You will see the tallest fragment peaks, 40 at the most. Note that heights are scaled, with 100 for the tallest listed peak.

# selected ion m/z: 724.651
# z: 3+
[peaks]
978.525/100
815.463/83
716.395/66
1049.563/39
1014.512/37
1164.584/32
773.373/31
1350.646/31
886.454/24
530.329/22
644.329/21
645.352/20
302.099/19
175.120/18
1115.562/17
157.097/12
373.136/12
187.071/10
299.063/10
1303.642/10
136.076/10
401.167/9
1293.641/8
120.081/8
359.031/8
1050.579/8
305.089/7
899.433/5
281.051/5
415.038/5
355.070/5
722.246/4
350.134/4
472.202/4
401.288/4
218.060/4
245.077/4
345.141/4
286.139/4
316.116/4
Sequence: C(+57.02)GSC(+57.02)WAFSTTGALEGQHFR, firm, 99%
Modified residues: carbamidomethylation on C1 and carbamidomethylation on C4 | Chemical formula: C93H134N28O29S2 | Monoisotopic mass: 2170.9313 Da | Backbone bonds with an ion: 10 of 18 | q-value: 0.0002 | Observed mass: 2170.931 Da | Stretches of unproven order: C1-G2, C4-A6, S8-T9, G11-A12, G15-F18
Ions assigned: y1 175.12, y5 644.33, y6 773.37, y7 886.45, y9 1014.51, y10 1115.56, y12 1303.64, b2 218.06, b3 305.09, b6 722.25, F immonium 120.08

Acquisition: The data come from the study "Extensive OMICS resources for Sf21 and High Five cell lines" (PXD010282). The study's record names Spodoptera frugiperda and Trichoplusia ni. Sample details: strain: High Five; material: cells; extract: tryptic peptides, high pH reversed-phase prefractionated; method: MaxQuant Andromeda peak list, HCD FTMS. Protein digestion was performed with trypsin. Where isotope peaks gave a fragment's charge, it was converted to its singly charged m/z.